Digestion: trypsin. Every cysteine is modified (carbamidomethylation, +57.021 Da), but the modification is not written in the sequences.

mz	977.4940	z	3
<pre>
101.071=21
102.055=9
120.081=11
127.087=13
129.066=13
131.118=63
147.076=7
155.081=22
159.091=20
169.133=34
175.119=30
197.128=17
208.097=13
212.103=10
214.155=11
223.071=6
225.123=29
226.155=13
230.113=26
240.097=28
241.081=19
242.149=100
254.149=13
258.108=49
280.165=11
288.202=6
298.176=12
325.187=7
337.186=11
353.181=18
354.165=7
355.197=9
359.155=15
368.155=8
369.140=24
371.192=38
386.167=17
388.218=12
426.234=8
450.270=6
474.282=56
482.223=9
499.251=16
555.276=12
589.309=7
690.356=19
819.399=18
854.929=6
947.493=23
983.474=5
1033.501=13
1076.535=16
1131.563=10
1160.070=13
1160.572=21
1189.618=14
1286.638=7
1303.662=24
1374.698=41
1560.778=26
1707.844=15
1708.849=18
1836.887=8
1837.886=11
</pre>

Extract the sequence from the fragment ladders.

For precursor m/z 977.4940 and charge 3+: neutral mass 2929.460 Da.

y-ion series, C-terminus onward, starting at 19.018 (water plus a proton):
y1 175.119: +156.101 = R
y2 288.202: +113.083 = L/I
y3 474.282: +186.080 = W
y4 589.309: +115.027 = D
y5 690.356: +101.047 = T
y6 819.399: +129.043 = E
y7 947.493: +128.094 = K
y8 1076.535: +129.042 = E
y9 1189.618: +113.083 = L/I
y10 1303.662: +114.044 = N
y11 1374.698: +71.036 = A
y12 1560.778: +186.080 = W
y13 1707.844: +147.066 = F
y14 1836.887: +129.043 = E
Step from the final y ion to the whole peptide (MH+): 1093.58 = a stretch that the mass alone does not identify

Start at 1.007 (a proton) and follow the b series from the N-terminus:
b2 242.149: +241.142 = tentatively L/I + Q, order unknown
b3 371.192: +129.043 = E
b4 499.251: +128.059 = Q

Joining the ladders at b 499.251 and y 1836.887: 595.34 = a stretch that the mass alone does not identify

From these steps alone: <gap 241.142>EQ<gap 595.34>EFWANLEKETDWLR. Each L may be isoleucine.

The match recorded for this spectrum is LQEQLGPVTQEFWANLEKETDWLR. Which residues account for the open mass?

241.142 = LQ (calculated 241.143)
595.34 = LGPVTQ (calculated 595.333)
Whole peptide: calculated 2929.461 Da, measured 2929.460.

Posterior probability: 0.99
Ions assigned: {"242.149": "b2", "474.282": "y3", "258.108": "int(QE)", "1374.698": "y11", "371.192": "b3", "169.133": "int(PV-CO)", "175.119": "y1", "225.123": "b2-NH3", "240.097": "int(QE-H2O)", "230.113": "int(TQ)", "1560.778": "y12", "1303.662": "y10", "947.493": "y7", "155.081": "int(GP)", "1160.572": "y19^2+ iso1", "101.071": "immonium Q", "159.091": "immonium W", "690.356": "y5", "819.399": "y6", "353.181": "b3-H2O", "1708.849": "y13 iso1", "197.128": "int(PV)", "386.167": "int(QEQ)", "1076.535": "y8", "499.251": "b4", "359.155": "int(TQE)", "1707.844": "y13", "1189.618": "y9", "1033.501": "y16^2+", "254.149": "int(GPV)", "1160.070": "y19^2+", "127.087": "int(GP-CO)", "298.176": "int(PVT)", "555.276": "int(PVTQE)", "120.081": "immonium F", "214.155": "a2", "280.165": "int(PVT-H2O)", "1837.886": "y14 iso1", "212.103": "int(TQ-H2O)", "1131.563": "y18^2+", "355.197": "int(GPVT)", "482.223": "b4-NH3", "102.055": "immonium E", "368.155": "int(QEQ-H2O)", "426.234": "int(PVTQ)", "1836.887": "y14", "1286.638": "y10-NH3", "354.165": "b3-NH3", "589.309": "y4", "288.202": "y2"}